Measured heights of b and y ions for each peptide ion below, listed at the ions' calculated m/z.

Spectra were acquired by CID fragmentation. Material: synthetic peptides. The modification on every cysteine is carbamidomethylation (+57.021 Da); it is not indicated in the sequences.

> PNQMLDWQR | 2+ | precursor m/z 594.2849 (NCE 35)
add_peak(175.119, 6.0) y1
add_peak(212.103, 21.0) b2
add_peak(303.178, 14.0) y2
add_peak(340.162, 33.0) b3
add_peak(471.202, 22.0) b4
add_peak(488.737, 3.0) y7^2
add_peak(489.257, 100.0) y3
add_peak(545.759, 8.0) y8^2
add_peak(584.286, 28.0) b5
add_peak(604.284, 58.0) y4
add_peak(699.313, 61.0) b6
add_peak(717.368, 69.0) y5
add_peak(848.408, 64.0) y6
add_peak(885.392, 6.0) b7
add_peak(976.467, 55.0) y7
add_peak(1013.451, 8.0) b8
add_peak(1090.510, 16.0) y8

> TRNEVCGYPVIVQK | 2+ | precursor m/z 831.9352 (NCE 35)
add_peak(258.156, 11.0) b2
add_peak(275.171, 8.0) y2
add_peak(372.199, 3.0) b3
add_peak(374.240, 22.0) y3
add_peak(409.185, 5.0) b7^2
add_peak(423.758, 4.0) y7^2
add_peak(487.324, 26.0) y4
add_peak(490.716, 6.0) b8^2
add_peak(501.242, 13.0) b4
add_peak(532.284, 2.0) y9^2
add_peak(539.243, 15.0) b9^2
add_peak(581.818, 4.0) y10^2
add_peak(586.392, 6.0) y5
add_peak(588.777, 13.0) b10^2
add_peak(600.310, 13.0) b5
add_peak(645.319, 11.0) b11^2
add_peak(646.339, 3.0) y11^2
add_peak(683.445, 55.0) y6
add_peak(694.853, 7.0) b12^2
add_peak(703.361, 8.0) y12^2
add_peak(758.882, 8.0) b13^2
add_peak(760.341, 17.0) b6
add_peak(781.411, 2.0) y13^2
add_peak(817.362, 8.0) b7
add_peak(846.508, 4.0) y7
add_peak(903.530, 9.0) y8
add_peak(980.425, 100.0) b8
add_peak(1063.560, 14.0) y9
add_peak(1077.478, 2.0) b9
add_peak(1162.629, 9.0) y10
add_peak(1176.547, 51.0) b10
add_peak(1289.631, 62.0) b11
add_peak(1291.672, 3.0) y11
add_peak(1388.699, 61.0) b12
add_peak(1405.714, 5.0) y12
add_peak(1516.758, 21.0) b13

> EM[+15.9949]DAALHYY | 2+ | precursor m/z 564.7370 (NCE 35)
add_peak(182.081, 22.0) y1
add_peak(277.085, 4.0) b2
add_peak(345.145, 16.0) y2
add_peak(392.112, 4.0) b3
add_peak(426.698, 3.0) y7^2
add_peak(463.149, 5.0) b4
add_peak(474.200, 63.0) b8^2
add_peak(482.203, 73.0) y3
add_peak(500.216, 10.0) y8^2
add_peak(534.186, 7.0) b5
add_peak(595.287, 81.0) y4
add_peak(647.271, 5.0) b6
add_peak(666.325, 100.0) y5
add_peak(737.362, 11.0) y6
add_peak(784.329, 9.0) b7
add_peak(852.389, 26.0) y7
add_peak(947.393, 19.0) b8

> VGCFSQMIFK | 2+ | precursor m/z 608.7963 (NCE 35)
add_peak(294.181, 28.0) y2
add_peak(317.128, 22.0) b3
add_peak(407.265, 12.0) y3
add_peak(464.196, 8.0) b4
add_peak(530.751, 100.0) y8^2
add_peak(538.306, 15.0) y4
add_peak(551.228, 4.0) b5
add_peak(559.262, 15.0) y9^2
add_peak(666.364, 13.0) y5
add_peak(679.287, 4.0) b6
add_peak(753.396, 55.0) y6
add_peak(810.327, 7.0) b7
add_peak(900.465, 61.0) y7
add_peak(923.411, 27.0) b8
add_peak(1060.495, 8.0) y8
add_peak(1070.480, 16.0) b9
add_peak(1117.517, 13.0) y9

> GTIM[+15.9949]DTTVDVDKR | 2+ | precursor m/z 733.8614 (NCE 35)
add_peak(272.160, 2.9) b3
add_peak(303.214, 100.0) y2
add_peak(418.241, 17.7) y3
add_peak(419.196, 8.8) b4
add_peak(467.254, 8.8) y8^2
add_peak(517.309, 41.2) y4
add_peak(524.767, 5.9) y9^2
add_peak(534.223, 14.7) b5
add_peak(598.285, 47.1) y10^2
add_peak(632.336, 52.9) y5
add_peak(635.271, 11.8) b6
add_peak(646.806, 5.9) b12^2
add_peak(654.827, 50.0) y11^2
add_peak(705.351, 26.5) y12^2
add_peak(832.452, 41.2) y7
add_peak(835.387, 11.8) b8
add_peak(933.500, 61.8) y8
add_peak(950.414, 17.7) b9
add_peak(1048.527, 41.2) y9
add_peak(1049.482, 23.5) b10
add_peak(1164.509, 32.3) b11
add_peak(1195.562, 14.7) y10
add_peak(1292.604, 26.5) b12
add_peak(1308.646, 2.9) y11

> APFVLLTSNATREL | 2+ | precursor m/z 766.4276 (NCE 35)
add_peak(261.145, 4.0) y2
add_peak(316.166, 5.0) b3
add_peak(415.234, 11.0) b4
add_peak(417.246, 14.0) y3
add_peak(502.772, 2.0) y9^2
add_peak(518.293, 19.0) y4
add_peak(528.318, 17.0) b5
add_peak(589.330, 10.0) y5
add_peak(608.848, 3.0) y11^2
add_peak(636.359, 28.0) b12^2
add_peak(641.402, 28.0) b6
add_peak(682.383, 3.0) y12^2
add_peak(700.880, 100.0) b13^2
add_peak(703.373, 20.0) y6
add_peak(730.909, 4.0) y13^2
add_peak(742.450, 10.0) b7
add_peak(790.405, 34.0) y7
add_peak(829.482, 3.0) b8
add_peak(891.453, 55.0) y8
add_peak(943.525, 4.0) b9
add_peak(1004.537, 39.0) y9
add_peak(1014.562, 13.0) b10
add_peak(1115.609, 8.0) b11
add_peak(1117.621, 26.0) y10
add_peak(1216.690, 7.0) y11
add_peak(1271.711, 37.0) b12
add_peak(1363.758, 3.0) y12
add_peak(1400.753, 5.0) b13

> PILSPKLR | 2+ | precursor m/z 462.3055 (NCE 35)
add_peak(175.119, 2.0) y1
add_peak(211.144, 30.0) b2
add_peak(257.179, 2.0) y4^2
add_peak(288.203, 3.0) y2
add_peak(300.695, 2.0) y5^2
add_peak(324.228, 11.0) b3
add_peak(357.237, 12.0) y6^2
add_peak(375.250, 1.0) b7^2
add_peak(411.260, 8.0) b4
add_peak(413.779, 12.0) y7^2
add_peak(513.351, 28.0) y4
add_peak(600.383, 43.0) y5
add_peak(636.408, 2.0) b6
add_peak(713.467, 100.0) y6
add_peak(749.492, 2.0) b7
add_peak(826.551, 5.0) y7

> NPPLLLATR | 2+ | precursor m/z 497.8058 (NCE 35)
add_peak(175.119, 3.0) y1
add_peak(212.103, 12.0) b2
add_peak(276.167, 52.0) y2
add_peak(309.156, 3.0) b3
add_peak(347.204, 20.0) y3
add_peak(392.258, 100.0) y7^2
add_peak(422.240, 5.0) b4
add_peak(440.784, 95.0) y8^2
add_peak(460.288, 26.0) y4
add_peak(535.324, 6.0) b5
add_peak(573.372, 20.0) y5
add_peak(648.408, 4.0) b6
add_peak(686.456, 8.0) y6
add_peak(719.445, 3.0) b7
add_peak(783.509, 75.0) y7
add_peak(820.493, 2.0) b8

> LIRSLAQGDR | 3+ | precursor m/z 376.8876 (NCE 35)
add_peak(175.119, 11.2) y1
add_peak(192.142, 1.0) b3^2
add_peak(227.175, 9.2) b2
add_peak(238.117, 24.5) y4^2
add_peak(273.635, 18.4) y5^2
add_peak(290.146, 6.1) y2
add_peak(292.200, 13.3) b5^2
add_peak(327.719, 41.8) b6^2
add_peak(330.177, 1.0) y6^2
add_peak(347.167, 100.0) y3
add_peak(383.277, 14.3) b3
add_peak(391.748, 33.7) b7^2
add_peak(420.259, 2.0) b8^2
add_peak(451.744, 90.8) y8^2
add_peak(470.309, 9.2) b4
add_peak(475.226, 70.4) y4
add_peak(477.772, 4.1) b9^2
add_peak(508.286, 36.7) y9^2
add_peak(546.263, 13.3) y5
add_peak(583.393, 21.4) b5
add_peak(654.430, 27.5) b6

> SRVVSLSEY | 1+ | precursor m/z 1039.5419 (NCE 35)
add_peak(343.209, 2.0) b3
add_peak(398.156, 2.0) y3
add_peak(442.277, 4.0) b4
add_peak(511.240, 3.0) y4
add_peak(529.309, 6.0) b5
add_peak(598.272, 1.0) y5
add_peak(642.393, 8.0) b6
add_peak(697.340, 2.0) y6
add_peak(729.425, 12.0) b7
add_peak(796.409, 2.0) y7
add_peak(858.468, 100.0) b8
add_peak(952.510, 3.0) y8